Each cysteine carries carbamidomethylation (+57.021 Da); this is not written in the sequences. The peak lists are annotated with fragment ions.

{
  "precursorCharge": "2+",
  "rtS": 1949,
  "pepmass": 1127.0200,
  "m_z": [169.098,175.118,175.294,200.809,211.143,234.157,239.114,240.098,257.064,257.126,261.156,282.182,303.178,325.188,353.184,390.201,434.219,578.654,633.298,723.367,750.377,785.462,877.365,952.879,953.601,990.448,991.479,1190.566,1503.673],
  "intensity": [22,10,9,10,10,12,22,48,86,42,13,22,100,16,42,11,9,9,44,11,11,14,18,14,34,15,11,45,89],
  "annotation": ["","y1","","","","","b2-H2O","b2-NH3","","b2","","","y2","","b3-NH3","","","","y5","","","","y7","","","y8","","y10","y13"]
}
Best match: QQIESYPTDSILEDQSDQR picked at isotope +1 (90%)
Share of listed intensity explained: 59%; Bonds covered: 8 of 18; Source protein: SWI/SNF-related matrix-associated actin-dependent regulator of chromatin subfamily B member 1 (SMARCB1, Q12824); Order not fixed by the main ion series: I3-Y6, P7-D9, S10-I11, E13-D14, Q15-D17

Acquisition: The analysed material came from Homo sapiens. Sample conditions: material: lung tissue; clinical group: adjacent non-tumor lung; method: label-free LC-MS/MS, Q Exactive, basic reversed-phase fractionation; fraction: bRPLC fraction 01. Enzyme used for proteolysis: trypsin. Frag. method: HCD.